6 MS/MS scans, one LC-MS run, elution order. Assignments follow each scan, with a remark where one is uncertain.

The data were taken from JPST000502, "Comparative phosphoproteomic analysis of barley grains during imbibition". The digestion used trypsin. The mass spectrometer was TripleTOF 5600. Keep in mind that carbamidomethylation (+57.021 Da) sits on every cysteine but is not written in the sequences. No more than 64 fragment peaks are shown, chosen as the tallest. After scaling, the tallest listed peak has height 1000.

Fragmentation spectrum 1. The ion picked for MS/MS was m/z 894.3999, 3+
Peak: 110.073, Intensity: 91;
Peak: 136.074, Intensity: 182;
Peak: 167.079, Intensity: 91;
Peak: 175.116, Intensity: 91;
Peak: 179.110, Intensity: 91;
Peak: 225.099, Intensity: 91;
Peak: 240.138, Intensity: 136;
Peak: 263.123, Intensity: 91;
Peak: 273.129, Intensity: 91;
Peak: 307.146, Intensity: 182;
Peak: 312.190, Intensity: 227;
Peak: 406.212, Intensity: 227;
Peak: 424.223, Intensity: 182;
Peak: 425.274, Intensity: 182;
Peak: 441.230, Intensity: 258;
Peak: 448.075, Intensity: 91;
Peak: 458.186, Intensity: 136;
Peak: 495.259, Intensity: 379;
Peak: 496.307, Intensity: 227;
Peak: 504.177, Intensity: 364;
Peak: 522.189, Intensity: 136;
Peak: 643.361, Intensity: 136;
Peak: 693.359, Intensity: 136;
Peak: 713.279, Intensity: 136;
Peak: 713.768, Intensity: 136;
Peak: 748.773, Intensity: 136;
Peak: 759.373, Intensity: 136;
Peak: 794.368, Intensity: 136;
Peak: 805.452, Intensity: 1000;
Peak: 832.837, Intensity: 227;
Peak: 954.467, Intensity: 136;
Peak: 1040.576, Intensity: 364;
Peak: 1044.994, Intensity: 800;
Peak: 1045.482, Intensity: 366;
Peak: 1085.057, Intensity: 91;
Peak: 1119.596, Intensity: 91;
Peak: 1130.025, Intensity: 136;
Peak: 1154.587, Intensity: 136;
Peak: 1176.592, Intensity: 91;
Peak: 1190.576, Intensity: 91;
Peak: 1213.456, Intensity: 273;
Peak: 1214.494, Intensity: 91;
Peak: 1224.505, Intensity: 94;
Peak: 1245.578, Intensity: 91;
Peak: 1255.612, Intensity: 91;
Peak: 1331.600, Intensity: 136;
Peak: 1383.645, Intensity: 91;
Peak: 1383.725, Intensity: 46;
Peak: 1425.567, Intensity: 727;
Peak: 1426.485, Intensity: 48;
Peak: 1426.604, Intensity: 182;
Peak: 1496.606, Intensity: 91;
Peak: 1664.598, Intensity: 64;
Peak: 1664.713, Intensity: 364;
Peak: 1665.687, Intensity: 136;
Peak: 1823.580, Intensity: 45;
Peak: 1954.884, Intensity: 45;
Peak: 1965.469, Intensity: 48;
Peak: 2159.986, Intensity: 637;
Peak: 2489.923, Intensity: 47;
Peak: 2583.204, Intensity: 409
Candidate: GS[Phospho]PTVAPTLLPAAPDGGEGDANGDHER
Probability correct: 0.90
Elemental formula: C108H170N33O45P
Monoisotopic mass: 2680.1766 Da
Explained intensity: 42%
Measured neutral mass: 2680.178 Da
Residues whose order the peaks leave open: G1-T4, P7-L10, P11-A12, P14-A21, N22-E26
Fragment ions: {"110.073": "immonium H", "175.116": "y1", "312.190": "internal PTL", "424.223": "b5-H3PO4", "425.274": "internal PTLL", "495.259": "b6-H3PO4", "504.177": "b5-H2O", "522.189": "b5", "693.359": "b8-H3PO4", "713.279": "y14++", "832.837": "y17++", "1044.994": "y21++", "1130.025": "y23++", "1425.567": "y14", "1496.606": "y15", "1664.713": "y17", "1954.884": "b21", "2159.986": "y22"}

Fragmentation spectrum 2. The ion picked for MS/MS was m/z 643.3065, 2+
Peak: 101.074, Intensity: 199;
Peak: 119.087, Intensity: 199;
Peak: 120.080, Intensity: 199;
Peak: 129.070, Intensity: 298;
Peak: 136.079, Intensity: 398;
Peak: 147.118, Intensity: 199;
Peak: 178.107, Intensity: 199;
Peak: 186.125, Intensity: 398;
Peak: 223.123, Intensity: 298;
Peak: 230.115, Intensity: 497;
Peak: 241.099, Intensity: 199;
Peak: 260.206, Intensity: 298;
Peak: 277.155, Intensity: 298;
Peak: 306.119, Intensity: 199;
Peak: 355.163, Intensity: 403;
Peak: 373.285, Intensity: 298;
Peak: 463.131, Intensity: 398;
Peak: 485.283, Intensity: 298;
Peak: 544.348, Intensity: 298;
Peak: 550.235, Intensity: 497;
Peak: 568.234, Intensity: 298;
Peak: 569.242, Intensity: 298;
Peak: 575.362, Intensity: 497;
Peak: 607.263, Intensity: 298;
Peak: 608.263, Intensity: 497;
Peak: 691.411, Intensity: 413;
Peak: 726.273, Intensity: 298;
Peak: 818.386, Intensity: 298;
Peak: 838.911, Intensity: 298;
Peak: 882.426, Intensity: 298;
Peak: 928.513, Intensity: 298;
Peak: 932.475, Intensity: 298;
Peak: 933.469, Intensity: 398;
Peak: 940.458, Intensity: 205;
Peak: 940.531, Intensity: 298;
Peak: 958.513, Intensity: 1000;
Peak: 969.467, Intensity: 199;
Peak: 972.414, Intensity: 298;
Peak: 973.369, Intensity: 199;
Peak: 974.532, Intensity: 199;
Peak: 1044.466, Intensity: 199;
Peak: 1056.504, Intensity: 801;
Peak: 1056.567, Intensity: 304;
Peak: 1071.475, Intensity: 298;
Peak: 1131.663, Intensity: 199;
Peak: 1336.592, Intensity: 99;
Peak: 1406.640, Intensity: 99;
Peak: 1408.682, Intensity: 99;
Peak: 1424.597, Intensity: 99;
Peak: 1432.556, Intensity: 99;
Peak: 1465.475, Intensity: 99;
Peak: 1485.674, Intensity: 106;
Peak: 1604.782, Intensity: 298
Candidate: TQSSNLS[Phospho]DILK
Probability correct: 0.75
Alternatives: TQSS[Phospho]NLSDILK (prob. 0.15)
Positional isomers that this scan does not fully resolve.
Measured neutral mass: 1284.598 Da
Fragment ions, assuming the first: {"230.115": "b2", "373.285": "y3", "882.426": "y7", "958.513": "y9-H3PO4", "969.467": "y8", "1056.504": "y9"}

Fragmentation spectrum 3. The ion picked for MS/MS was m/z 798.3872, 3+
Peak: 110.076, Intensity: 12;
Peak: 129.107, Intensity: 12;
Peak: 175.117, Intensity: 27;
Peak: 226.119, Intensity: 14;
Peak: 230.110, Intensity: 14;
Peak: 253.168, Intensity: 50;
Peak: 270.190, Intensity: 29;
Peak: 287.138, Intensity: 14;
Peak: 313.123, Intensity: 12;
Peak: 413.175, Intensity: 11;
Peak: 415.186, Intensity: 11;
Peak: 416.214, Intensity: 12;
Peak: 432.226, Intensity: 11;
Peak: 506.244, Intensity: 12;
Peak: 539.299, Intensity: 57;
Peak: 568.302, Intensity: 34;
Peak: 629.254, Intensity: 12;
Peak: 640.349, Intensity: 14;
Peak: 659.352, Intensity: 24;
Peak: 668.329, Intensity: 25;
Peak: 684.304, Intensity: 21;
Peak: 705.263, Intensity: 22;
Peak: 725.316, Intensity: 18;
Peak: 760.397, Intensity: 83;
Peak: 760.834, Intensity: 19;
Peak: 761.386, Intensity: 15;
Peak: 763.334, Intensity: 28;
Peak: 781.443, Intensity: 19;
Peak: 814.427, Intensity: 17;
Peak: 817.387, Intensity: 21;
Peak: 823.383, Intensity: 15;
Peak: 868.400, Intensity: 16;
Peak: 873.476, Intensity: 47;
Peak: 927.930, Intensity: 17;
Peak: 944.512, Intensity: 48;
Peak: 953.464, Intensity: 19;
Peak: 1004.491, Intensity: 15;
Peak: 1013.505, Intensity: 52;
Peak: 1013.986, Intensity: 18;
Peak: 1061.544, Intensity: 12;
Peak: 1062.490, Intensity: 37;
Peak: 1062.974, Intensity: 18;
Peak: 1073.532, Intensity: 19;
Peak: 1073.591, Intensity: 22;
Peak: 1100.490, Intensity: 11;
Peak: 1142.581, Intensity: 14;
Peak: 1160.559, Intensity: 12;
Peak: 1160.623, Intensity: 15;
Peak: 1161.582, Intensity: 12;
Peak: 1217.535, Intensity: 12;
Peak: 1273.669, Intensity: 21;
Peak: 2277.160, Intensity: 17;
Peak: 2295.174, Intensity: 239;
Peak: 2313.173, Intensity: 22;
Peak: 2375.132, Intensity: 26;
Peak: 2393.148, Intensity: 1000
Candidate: LRPGDEERS[Phospho]LSEAITGAVQER
Probability correct: 0.90
Alternatives: LRPGDEERSLS[Phospho]EAITGAVQER (prob. 0.05)
Positional isomers that this scan does not fully resolve.
Elemental formula: C95H162N31O39P
Monoisotopic mass: 2392.1384 Da
Explained intensity: 70%
Measured neutral mass: 2392.140 Da
Residues whose order the peaks leave open: L1-R2, P3-D5, E7-R8, L10-E12, G16-V18, Q19-E20
Fragment ions, assuming the first: {"175.117": "y1", "253.168": "b2-NH3", "270.190": "b2", "287.138": "y2-NH3", "415.186": "y3-NH3", "432.226": "y3", "539.299": "b5", "568.302": "b10-H3PO4++", "659.352": "y6", "668.329": "b6", "725.316": "b12++", "760.397": "y7", "760.834": "b13++", "814.427": "y15-H3PO4++", "817.387": "b14++", "873.476": "y8", "927.930": "y16++", "944.512": "y9", "953.464": "b8", "1013.505": "y19-H3PO4++", "1062.490": "y19++", "1142.581": "y11-H2O", "1273.669": "y12", "2393.148": "precursor"}

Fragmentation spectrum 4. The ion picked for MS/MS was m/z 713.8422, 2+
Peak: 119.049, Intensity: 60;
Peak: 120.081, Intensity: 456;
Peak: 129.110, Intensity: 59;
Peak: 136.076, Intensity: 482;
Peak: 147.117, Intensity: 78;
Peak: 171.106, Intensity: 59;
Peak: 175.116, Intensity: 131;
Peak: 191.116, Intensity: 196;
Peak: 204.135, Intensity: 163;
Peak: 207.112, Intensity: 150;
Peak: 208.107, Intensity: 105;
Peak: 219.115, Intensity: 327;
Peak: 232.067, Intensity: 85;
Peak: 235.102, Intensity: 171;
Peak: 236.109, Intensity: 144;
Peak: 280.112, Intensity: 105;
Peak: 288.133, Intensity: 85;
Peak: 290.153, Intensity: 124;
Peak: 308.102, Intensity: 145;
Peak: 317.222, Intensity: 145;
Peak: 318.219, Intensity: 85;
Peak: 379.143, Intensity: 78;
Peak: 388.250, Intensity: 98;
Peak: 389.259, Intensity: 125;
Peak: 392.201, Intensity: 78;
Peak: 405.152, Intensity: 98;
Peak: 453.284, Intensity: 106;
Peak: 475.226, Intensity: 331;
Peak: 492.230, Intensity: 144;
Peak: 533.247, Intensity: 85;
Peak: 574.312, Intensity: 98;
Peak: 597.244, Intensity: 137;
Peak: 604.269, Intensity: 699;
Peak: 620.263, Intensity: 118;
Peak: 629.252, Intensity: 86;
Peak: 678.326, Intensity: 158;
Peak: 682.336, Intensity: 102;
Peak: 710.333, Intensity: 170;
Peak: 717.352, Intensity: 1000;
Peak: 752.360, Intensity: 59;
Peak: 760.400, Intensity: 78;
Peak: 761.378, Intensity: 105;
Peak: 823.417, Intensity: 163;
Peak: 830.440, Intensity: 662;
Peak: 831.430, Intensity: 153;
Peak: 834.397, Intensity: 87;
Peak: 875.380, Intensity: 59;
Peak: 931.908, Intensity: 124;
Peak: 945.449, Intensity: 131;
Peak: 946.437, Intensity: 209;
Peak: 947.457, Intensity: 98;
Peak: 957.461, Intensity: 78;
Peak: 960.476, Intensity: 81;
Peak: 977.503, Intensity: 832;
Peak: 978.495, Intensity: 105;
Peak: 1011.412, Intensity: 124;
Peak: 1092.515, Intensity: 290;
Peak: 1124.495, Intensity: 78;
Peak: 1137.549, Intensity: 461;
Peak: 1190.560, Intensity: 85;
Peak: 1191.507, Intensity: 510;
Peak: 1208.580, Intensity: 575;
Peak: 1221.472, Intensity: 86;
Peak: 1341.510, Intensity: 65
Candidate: AFACFLLENADR
Probability correct: 0.99
Elemental formula: C63H95N17O19S
Monoisotopic mass: 1425.6711 Da
Explained intensity: 56%
Measured neutral mass: 1425.670 Da
Residues whose order the peaks leave open: N9-A10
Fragment ions: {"120.081": "immonium F", "175.116": "y1", "191.116": "a2", "219.115": "b2", "290.153": "b3", "379.143": "internal FAC", "475.226": "y4", "492.230": "internal ACFL", "597.244": "b5", "604.269": "y5", "678.326": "y11++", "682.336": "a6", "710.333": "b6", "717.352": "y6", "823.417": "b7", "830.440": "y7", "960.476": "y8-NH3", "977.503": "y8", "1137.549": "b10", "1190.560": "y10-H2O", "1208.580": "y10"}

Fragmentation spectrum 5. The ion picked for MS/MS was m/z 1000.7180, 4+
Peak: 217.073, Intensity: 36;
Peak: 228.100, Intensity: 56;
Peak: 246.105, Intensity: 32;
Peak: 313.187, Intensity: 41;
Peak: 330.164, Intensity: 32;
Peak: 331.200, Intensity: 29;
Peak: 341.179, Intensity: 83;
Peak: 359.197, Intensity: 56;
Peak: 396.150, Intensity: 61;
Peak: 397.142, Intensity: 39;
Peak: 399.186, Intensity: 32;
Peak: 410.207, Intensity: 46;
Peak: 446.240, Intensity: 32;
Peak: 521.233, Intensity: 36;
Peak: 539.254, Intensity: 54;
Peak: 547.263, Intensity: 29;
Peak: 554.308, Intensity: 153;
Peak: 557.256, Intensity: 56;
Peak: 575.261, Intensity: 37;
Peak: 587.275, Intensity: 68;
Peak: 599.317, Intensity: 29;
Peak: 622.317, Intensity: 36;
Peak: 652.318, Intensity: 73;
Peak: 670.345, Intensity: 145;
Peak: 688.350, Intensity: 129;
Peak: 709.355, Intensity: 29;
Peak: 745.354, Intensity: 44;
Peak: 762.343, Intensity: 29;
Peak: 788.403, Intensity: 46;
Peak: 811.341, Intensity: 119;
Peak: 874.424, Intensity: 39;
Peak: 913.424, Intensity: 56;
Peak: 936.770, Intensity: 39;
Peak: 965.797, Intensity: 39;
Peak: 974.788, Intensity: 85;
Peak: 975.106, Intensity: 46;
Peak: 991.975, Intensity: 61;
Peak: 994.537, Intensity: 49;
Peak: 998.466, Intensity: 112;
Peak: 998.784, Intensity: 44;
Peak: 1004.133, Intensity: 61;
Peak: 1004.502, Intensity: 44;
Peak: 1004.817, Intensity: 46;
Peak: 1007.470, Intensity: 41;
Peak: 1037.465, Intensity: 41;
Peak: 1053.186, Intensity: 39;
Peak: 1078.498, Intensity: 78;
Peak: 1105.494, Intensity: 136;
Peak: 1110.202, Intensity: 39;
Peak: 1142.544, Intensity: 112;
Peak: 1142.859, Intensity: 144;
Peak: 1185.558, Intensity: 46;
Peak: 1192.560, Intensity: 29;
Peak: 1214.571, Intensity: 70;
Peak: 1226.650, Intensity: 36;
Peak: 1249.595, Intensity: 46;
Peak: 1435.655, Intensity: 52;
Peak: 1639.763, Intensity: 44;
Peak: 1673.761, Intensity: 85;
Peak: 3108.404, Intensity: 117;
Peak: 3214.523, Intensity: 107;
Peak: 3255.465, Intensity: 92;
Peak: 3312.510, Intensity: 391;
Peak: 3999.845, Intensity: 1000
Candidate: ASSLSELGFDAGGASSGFFRPVADGCPAT[Phospho]PTSSAVPHRR
Probability correct: 0.85
Elemental formula: C168H260N51O59PS
Monoisotopic mass: 3998.8371 Da
Explained intensity: 65%
Measured neutral mass: 3998.843 Da
Residues whose order the peaks leave open: A1-S3, A14-D24, G25-T29, P30-R39
Fragment ions: {"228.100": "b3-H2O", "246.105": "b3", "330.164": "internal LSE", "331.200": "a4", "341.179": "b4-H2O", "359.197": "b4", "446.240": "y8-H2O++", "554.308": "y10++", "557.256": "b6-H2O", "575.261": "b6", "670.345": "b7-H2O", "688.350": "b7", "788.403": "y15-H3PO4++", "874.424": "b9-H2O", "936.770": "y26+++", "974.788": "y28+++", "998.466": "y29+++", "1007.470": "b10", "1078.498": "b11", "1142.544": "y33+++", "1185.558": "y34+++", "1192.560": "b13", "1214.571": "y35+++", "1673.761": "y15", "3108.404": "y30", "3214.523": "y32-H3PO4", "3255.465": "y31", "3312.510": "y32", "3999.845": "precursor"}

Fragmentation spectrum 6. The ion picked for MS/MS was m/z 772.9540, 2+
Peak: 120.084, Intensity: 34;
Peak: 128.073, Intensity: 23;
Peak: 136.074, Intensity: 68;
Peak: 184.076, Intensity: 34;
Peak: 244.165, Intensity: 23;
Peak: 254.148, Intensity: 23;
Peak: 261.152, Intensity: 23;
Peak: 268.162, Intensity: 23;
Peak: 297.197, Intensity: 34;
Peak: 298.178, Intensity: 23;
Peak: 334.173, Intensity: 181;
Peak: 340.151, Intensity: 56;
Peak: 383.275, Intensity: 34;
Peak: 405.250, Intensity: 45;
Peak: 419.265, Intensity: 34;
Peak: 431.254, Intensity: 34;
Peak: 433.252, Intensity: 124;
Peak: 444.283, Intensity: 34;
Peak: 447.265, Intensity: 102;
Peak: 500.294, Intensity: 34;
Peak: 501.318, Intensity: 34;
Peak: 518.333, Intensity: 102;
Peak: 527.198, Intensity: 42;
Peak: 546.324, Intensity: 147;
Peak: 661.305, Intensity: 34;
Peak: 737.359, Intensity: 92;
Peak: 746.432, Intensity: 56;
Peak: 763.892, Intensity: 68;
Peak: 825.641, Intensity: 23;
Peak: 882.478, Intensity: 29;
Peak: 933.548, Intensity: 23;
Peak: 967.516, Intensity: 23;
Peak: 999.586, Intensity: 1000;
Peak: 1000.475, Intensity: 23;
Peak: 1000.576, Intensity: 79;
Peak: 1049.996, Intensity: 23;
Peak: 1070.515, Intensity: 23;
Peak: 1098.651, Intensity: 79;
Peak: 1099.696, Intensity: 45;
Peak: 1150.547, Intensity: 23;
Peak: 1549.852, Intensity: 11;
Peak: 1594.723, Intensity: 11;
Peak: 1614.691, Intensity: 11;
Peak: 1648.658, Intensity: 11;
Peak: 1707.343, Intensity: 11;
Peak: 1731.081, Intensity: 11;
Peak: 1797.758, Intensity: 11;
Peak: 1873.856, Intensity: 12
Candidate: IGYLVPGVTLTLGGGK
Probability correct: 0.90
Elemental formula: C72H121N17O20
Monoisotopic mass: 1543.8974 Da
Explained intensity: 62%
Measured neutral mass: 1543.893 Da
Residues whose order the peaks leave open: I1-Y3, P6-V8, T9-T11, L12-G13, G14-K16
Fragment ions: {"136.074": "immonium Y", "254.148": "internal VPG", "261.152": "y3", "334.173": "b3", "419.265": "a4", "431.254": "y5", "447.265": "b4", "500.294": "y11++", "518.333": "a5", "546.324": "b5", "746.432": "y8", "999.586": "y11", "1098.651": "y12"}